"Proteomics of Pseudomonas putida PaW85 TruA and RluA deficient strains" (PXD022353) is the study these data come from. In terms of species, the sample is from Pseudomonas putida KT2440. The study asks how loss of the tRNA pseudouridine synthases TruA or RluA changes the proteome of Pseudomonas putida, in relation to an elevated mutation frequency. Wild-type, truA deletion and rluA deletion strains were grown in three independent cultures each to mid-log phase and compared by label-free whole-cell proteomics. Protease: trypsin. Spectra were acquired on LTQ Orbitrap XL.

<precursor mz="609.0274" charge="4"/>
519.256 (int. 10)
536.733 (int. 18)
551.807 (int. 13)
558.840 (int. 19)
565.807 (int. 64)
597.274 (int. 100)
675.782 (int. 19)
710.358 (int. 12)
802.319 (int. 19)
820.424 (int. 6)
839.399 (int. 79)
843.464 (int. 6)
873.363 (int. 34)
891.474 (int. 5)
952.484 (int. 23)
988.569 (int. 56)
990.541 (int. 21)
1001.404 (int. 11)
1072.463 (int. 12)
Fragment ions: 802.319 = y6, 873.363 = y7 +A, 1072.463 = y9 +AQ, 536.733 = y9++, 675.782 = y11++ +MF, 597.274 = b5, 710.358 = b6 +I, 839.399 = b7 +E, 952.484 = b8 +L
Interpretation: RNPNDIELMMFAQANSEHC(cam)R 0.90
Mods: carbamidomethylation on C19; Formula: C99H157N33O33S3; Calculated monoisotopic mass: 2432.0784 Da; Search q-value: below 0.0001; Protein: Phosphoribosylformylglycinamidine synthase (purL, Q88P16); Position in protein: 197-216; Organism: Pseudomonas putida; Measured neutral mass: 2432.080 Da; Order not fixed by the main ion series: R1-D5, M10-F11, A12-Q13, N15-R20